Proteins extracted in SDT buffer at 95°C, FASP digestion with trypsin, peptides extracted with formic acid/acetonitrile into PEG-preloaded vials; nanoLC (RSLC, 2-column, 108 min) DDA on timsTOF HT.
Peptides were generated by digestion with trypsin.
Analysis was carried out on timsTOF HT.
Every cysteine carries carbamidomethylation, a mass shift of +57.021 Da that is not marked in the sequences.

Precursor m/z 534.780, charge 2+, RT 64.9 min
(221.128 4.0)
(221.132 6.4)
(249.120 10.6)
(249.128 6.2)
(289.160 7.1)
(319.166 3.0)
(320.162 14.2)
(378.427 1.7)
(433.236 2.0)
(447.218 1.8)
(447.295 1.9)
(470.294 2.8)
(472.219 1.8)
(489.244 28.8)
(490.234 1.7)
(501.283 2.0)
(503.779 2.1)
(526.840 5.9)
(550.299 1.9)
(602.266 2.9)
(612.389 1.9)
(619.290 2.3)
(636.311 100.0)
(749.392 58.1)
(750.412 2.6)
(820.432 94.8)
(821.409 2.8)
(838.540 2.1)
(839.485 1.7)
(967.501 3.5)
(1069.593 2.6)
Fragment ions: 636.311 (y5) | 820.432 (y7) | 749.392 (y6) | 489.244 (y4) | 320.162 (b3) | 249.120 (b2) | 289.160 (y2) | 221.128 (a2) | 967.501 (y8) | 619.290 (y5-NH3) | 433.236 (b4) | 472.219 (y4-NH3)
Candidate: TFALFAENR
Assignment confidence: 99%
Modifications: none; Calculated monoisotopic mass: 1067.5400 Da; Matched intensity: 86%; Order not shown by the fragments: A6-E7, N8-R9